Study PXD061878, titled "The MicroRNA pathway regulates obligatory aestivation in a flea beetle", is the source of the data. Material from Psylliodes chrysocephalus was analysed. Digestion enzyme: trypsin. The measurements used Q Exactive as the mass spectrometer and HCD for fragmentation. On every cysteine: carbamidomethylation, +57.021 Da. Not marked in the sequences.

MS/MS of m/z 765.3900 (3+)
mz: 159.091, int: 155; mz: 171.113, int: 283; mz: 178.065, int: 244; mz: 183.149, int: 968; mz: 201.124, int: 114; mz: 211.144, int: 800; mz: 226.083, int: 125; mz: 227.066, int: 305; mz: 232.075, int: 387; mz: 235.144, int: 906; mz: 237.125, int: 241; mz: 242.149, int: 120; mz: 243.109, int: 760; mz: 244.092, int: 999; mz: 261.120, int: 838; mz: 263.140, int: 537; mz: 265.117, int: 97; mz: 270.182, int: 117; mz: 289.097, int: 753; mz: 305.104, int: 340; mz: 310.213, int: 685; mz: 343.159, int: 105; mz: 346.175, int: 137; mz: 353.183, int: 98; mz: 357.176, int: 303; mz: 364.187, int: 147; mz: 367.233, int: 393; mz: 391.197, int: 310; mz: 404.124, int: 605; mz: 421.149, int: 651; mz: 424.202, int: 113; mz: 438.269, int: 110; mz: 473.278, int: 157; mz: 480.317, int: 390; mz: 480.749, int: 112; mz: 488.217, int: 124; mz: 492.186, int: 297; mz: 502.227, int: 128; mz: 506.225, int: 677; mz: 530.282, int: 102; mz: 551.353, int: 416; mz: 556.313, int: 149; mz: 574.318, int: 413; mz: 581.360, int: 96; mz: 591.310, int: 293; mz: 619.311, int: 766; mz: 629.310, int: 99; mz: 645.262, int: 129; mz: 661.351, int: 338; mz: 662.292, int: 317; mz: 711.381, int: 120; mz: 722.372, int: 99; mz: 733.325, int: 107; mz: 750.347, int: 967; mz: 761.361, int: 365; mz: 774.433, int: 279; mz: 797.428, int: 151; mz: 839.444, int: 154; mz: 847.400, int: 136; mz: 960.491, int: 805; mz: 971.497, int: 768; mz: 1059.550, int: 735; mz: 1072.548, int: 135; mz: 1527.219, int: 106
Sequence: YVQDIMPIVYTPIVGLACQN (0.99)
Molecular formula: C104H164N24O30S2 | Calculated monoisotopic mass: 2293.1487 Da | Error: -0.2 ppm | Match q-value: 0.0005 | From protein: Malic enzyme (PSYICH_LOCUS2304, A0A9P0CJJ4) | Protein positions: 163-182 | Organism: Psylliodes chrysocephalus
What each peak is: 244.09 [y2-17]; 183.15 [internal PI-28]; 750.35 [b6]; 235.14 [a2]; 261.12 [y2]; 960.49 [b8]; 211.14 [internal PI]; 971.50 [y9]; 619.31 [b5]; 243.11 [y2-18]; 289.10 [internal CQ]; 1059.55 [b9]; 310.21 [internal PIV]; 506.23 [b4]; 421.15 [y3]; 404.12 [y3-17]; 263.14 [b2]; 551.35 [internal PIVGLA]; 367.23 [internal PIVG]; 480.32 [internal PIVGL]; 232.08 [internal AC]; 761.36 [y7]; 662.29 [y6]; 391.20 [b3]; 357.18 [internal QDI]; 492.19 [y4]; 591.31 [a5]; 171.11 [internal GL]; 237.13 [internal YT-28]; 473.28 [internal PIVY]; 364.19 [internal VYT]; 346.18 [internal VYT-18]; 847.40 [b7]; 1072.55 [y10]; 645.26 [y6-17]; 488.22 [b4-18]; 242.15 [internal GLA]; 270.18 [internal IVG]; 733.33 [b6-17]; 343.16 [internal VQD]; 265.12 [internal YT]